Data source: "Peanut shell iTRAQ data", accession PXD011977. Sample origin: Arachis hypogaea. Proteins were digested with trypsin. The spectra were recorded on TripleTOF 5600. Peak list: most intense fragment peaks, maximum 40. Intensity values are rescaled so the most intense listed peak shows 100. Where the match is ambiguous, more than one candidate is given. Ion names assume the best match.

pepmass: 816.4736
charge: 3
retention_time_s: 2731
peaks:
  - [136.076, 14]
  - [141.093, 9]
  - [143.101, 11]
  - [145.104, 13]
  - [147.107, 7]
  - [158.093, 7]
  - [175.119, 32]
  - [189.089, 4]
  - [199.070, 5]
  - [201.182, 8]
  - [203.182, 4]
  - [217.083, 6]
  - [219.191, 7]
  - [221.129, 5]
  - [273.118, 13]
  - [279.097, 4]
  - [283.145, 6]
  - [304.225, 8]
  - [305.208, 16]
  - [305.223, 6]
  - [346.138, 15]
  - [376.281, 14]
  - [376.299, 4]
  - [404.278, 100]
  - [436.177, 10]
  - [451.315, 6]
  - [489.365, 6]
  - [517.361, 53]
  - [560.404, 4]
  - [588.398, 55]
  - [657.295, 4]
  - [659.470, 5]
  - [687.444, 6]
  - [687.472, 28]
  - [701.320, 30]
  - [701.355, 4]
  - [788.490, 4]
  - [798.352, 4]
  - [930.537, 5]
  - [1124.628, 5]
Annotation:
* 451.32 = y1 +K[iTRAQ8plex]
* 1124.63 = b9
Top hit: [iTRAQ8plex]-GVEVGLAHGFLLVGPFVK[iTRAQ8plex] (60%); [iTRAQ8plex]-VRVIIC[Carbamidomethyl]SGTESAVGRIVVAR selected as M+1 (15%)
Observed mass: 2446.399 Da